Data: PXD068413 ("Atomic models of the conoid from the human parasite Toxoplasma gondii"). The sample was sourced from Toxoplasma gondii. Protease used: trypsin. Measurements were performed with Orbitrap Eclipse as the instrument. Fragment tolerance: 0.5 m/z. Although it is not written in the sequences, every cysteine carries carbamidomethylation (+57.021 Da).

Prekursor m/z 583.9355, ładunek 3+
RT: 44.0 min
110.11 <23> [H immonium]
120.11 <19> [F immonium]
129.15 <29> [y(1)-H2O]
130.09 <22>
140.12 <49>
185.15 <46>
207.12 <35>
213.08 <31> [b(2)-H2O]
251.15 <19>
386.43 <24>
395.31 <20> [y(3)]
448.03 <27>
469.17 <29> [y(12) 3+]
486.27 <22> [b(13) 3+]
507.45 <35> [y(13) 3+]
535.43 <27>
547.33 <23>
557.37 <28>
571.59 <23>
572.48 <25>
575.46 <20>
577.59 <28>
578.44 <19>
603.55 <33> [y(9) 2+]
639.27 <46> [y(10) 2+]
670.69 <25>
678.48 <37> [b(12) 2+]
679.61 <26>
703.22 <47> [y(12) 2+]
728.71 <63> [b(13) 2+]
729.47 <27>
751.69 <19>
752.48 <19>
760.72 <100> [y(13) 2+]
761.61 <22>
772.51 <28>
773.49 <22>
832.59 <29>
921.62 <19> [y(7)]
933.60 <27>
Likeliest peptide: ETN(deam)GAAHFLEHM(ox)TFK
Certainty: 50%
Next best: n/a
Observed mass: 1748.785 Da